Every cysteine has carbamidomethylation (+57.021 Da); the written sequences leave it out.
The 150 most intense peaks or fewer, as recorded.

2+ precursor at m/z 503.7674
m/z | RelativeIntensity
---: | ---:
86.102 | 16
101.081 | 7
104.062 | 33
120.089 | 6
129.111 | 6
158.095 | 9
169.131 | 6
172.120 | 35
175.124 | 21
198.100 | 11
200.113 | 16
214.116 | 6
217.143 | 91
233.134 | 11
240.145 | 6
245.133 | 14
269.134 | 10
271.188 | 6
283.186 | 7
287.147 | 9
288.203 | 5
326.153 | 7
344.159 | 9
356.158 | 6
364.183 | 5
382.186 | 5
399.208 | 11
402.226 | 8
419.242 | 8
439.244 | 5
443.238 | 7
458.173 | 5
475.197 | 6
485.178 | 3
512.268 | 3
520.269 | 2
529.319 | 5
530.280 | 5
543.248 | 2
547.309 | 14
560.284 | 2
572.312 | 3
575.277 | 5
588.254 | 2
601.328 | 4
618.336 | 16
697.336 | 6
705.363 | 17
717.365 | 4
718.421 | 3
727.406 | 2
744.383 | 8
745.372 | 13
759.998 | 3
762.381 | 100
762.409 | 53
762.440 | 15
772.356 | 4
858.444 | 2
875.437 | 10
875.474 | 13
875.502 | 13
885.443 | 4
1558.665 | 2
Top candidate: MLGSAQMIR, probability 99%
Modifications: none; Chemical formula: C41H75N13O12S2; Calculated monoisotopic mass: 1005.5100 Da; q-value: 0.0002; Species: Helicobacter pylori; Stretches of unproven order: I8-R9
Identified fragments: Imm-R 129.111 | y1-NH3 158.095 | b2 245.133 | y2 288.203 | y3 419.242 | y4-NH3 530.280 | y4 547.309 | y5 618.336 | y6 705.363 | y7-H2O 744.383 | y7-NH3 745.372 | y7 762.381 | y8-NH3 858.444 | y8 875.474

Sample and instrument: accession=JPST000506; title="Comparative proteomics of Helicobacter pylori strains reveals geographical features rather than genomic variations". Recorded for this sample: organism: Helicobacter pylori. Digested with trypsin.